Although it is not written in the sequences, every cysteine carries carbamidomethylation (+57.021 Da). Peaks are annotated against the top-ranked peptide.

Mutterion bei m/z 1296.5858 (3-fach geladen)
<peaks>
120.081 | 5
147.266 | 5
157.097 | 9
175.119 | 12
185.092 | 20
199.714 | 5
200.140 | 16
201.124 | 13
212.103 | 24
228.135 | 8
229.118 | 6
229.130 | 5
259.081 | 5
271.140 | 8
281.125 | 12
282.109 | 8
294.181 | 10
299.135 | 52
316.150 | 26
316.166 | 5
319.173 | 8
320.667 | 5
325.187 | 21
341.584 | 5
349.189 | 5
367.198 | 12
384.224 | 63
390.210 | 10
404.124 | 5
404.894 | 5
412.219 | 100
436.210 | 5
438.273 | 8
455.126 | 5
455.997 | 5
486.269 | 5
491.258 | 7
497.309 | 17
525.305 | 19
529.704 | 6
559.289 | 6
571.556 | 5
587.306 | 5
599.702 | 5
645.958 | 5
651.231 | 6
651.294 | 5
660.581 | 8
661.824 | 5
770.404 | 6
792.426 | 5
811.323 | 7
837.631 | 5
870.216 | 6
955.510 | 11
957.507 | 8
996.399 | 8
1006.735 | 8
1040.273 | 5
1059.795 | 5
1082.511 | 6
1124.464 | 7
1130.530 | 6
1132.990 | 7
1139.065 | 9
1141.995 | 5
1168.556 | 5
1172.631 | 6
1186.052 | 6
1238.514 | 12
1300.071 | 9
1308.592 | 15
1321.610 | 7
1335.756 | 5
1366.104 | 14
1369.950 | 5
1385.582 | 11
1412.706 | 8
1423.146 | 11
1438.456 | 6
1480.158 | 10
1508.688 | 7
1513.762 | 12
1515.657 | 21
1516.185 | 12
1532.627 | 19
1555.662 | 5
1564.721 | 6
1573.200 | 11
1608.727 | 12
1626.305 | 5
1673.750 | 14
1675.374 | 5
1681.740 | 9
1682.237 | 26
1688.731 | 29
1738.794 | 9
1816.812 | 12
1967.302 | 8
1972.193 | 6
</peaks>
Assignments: 175.12 [y1] | 319.17 [y3] | 390.21 [y4] | 491.26 [y5] | 651.29 [y6] | 811.32 [y7] | 996.40 [y9] | 1124.46 [y10] | 1238.51 [y11] | 1385.58 [y12] | 1532.63 [y13] | 1688.73 [y15] | 1816.81 [y16] | 1142.00 [y20^2+] | 1308.59 [y23^2+] | 1366.10 [y24^2+] | 1480.16 [y26^2+] | 1515.66 [y27^2+] | 1573.20 [y28^2+] | 1608.73 [y29^2+] | 1682.24 [y30^2+] | 1738.79 [y31^2+] | 185.09 [b2] | 299.14 [b3] | 412.22 [b4] | 525.31 [b5] | 1132.99 [y20-H2O^2+] | 1300.07 [y23-NH3^2+] | 1673.75 [y30-NH3^2+] | 281.13 [b3-H2O] | 282.11 [b3-NH3] | 157.10 [a2] | 271.14 [a3] | 384.22 [a4] | 497.31 [a5] | 200.14 [internal-NI-CO] | 201.12 [internal-DL-CO] | 212.10 [internal-PN] | 228.14 [internal-NI] | 229.12 [internal-DL] | 325.19 [internal-PNI] | 438.27 [internal-PNII] | 120.08 [immonium F]
Candidate sequences: {"SPNIIFADADLDYAVEQ(+0.98)AHQGVFFNQGQCCTAGSR": "90%", "SPNIIFADADLDYAVEQAHQ(+0.98)GVFFNQGQCCTAGSR": "10%"}
The fragments leave the site open.
Molecular formula: C167H247N47O57S2
Monoisotopic mass: 3886.7315 Da
Precursor mass error: +1.0 ppm
Matched intensity: 65%
Cleavages seen: 24 of 34
Taxon: Homo sapiens
Observed mass: 3886.736 Da
Residues whose order the peaks leave open: S1-P2, D10-L11, Y13-V15, E16-H19, G21-V22, G27-Q28, G33-S34

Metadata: The sample comes from Homo sapiens. Recorded for this sample: clinical group: histologically normal; time: fetal; material: ovary; extract: basic reversed-phase peptide fractionation; method: basic reversed-phase fractionation, LTQ Orbitrap Elite; fraction: 15. The proteins had been digested by trypsin. Fragmentation | HCD.